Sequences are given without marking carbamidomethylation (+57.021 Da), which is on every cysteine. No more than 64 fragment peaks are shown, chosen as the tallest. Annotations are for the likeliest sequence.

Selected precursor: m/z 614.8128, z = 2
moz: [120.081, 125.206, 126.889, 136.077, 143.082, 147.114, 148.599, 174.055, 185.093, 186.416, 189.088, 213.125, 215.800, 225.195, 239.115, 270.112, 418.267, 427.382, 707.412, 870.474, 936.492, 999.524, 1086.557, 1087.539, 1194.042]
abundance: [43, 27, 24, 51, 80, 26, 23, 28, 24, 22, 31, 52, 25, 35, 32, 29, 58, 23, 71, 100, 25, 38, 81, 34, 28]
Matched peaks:
y1+ +K: 147.11
y4+ +GTI: 418.27
y6+ +W(kyn)V: 707.41
y7+ +Y: 870.47
y8+ +E: 999.52
y9+ +S: 1086.56
b2+ +AA: 143.08
imm(Y): 136.08
Likeliest peptide: AASEYW(kyn)VGTIK (very likely, 90%)
Monoisotopic mass: 1227.6136 Da | Precursor error: -2.0 ppm | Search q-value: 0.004 | Protein: DNA, SC011 (AO090011000362, Q2U0N8) | Protein positions: 45-55 | Precursor neutral mass: 1227.611 Da | Stretches of unproven order: W6-V7, G8-I10

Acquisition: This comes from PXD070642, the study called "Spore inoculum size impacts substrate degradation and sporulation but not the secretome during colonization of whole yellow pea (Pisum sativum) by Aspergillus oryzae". Species in the dataset: Lathyrus oleraceus and Aspergillus oryzae RIB40. Experimental condition: material: aqueous extract of colonized pea; time: 7 days; medium: whole yellow pea (solid-state fermentation). Protease used: trypsin. The instrument used was Orbitrap Exploris 480.